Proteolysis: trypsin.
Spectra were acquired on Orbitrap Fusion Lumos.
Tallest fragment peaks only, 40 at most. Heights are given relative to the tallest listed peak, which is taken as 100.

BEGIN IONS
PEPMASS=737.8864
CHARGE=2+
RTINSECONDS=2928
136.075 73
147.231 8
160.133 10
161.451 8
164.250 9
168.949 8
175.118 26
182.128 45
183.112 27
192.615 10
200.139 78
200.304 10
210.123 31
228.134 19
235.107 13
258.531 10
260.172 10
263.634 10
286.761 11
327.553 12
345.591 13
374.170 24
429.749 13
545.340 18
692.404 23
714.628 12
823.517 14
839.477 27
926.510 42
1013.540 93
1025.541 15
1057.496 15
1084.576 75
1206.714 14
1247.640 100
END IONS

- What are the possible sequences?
  QVYASSFFSGLLR
P(correct): 0.99
Runners-up: n/a

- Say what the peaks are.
  136.075 immonium Y | 175.118 y1 | 200.139 a2 | 210.123 b2-H2O | 228.134 b2 | 235.107 internal YA | 374.170 b3-NH3 | 545.340 y5 | 692.404 y6 | 839.477 y7 | 926.510 y8 | 1013.540 y9 | 1084.576 y10 | 1247.640 y11